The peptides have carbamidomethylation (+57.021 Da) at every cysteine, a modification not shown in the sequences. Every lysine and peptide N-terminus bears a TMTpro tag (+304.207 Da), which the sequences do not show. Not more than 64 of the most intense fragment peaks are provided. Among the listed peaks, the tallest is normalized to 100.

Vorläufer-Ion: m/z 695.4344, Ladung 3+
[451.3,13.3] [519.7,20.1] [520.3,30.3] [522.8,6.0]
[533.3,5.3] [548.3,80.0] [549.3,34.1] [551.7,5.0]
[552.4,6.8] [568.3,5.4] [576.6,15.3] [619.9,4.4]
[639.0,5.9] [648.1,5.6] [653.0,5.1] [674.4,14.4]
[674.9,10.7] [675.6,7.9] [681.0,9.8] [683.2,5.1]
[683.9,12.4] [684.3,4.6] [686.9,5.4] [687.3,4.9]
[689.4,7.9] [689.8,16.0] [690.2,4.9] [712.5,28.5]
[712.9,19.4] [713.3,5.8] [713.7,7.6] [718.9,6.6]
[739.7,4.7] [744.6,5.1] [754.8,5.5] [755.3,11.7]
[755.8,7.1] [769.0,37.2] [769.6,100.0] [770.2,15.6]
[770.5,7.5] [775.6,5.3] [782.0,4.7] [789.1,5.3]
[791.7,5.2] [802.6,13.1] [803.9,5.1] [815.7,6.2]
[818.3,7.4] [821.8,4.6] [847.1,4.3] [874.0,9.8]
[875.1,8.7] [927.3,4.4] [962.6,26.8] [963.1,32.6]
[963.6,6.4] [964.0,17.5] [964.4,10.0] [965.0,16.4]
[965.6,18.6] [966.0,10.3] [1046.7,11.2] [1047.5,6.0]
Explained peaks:
* 451.3 = y1 +K
* 548.3 = y2 +P
* 1046.7 = y7
* 847.1 = y10^2 +KVD
* 520.3 = b4^2
* 576.6 = b5^2 +I
* 619.9 = b6^2 +S
* 683.9 = b7^2 +Q
* 712.5 = b8^2 +G
* 769.0 = b9^2 +I
* 689.8 = prec-H2O^3
* 549.3 = y2 M+1
* 1047.5 = y7 M+1
Matches: {"SKVDISQGIPK": "firm"}
Modifications: only the fixed ones | Molecular formula: C75[13C]21H165N17[15N]6O26 | Error: -0.4 ppm | Share of listed intensity explained: 35% | Backbone bonds with an ion: 8 of 10 | Protein match: 60S ribosomal export protein NMD3 (NMD3, Q96D46) | Observed mass: 2083.281 Da

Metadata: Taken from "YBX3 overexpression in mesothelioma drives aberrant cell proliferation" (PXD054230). Organism of origin: Homo sapiens. Sample details: material: cultured cells; mixed conditions: mesothelioma patient-derived cell lines 7T, 8T, 13T and healthy primary control cells. Cleavage enzyme: trypsin. Mass spectrometer Orbitrap Fusion Lumos, fragmentation CID. Fragment tolerance: 0.5 m/z.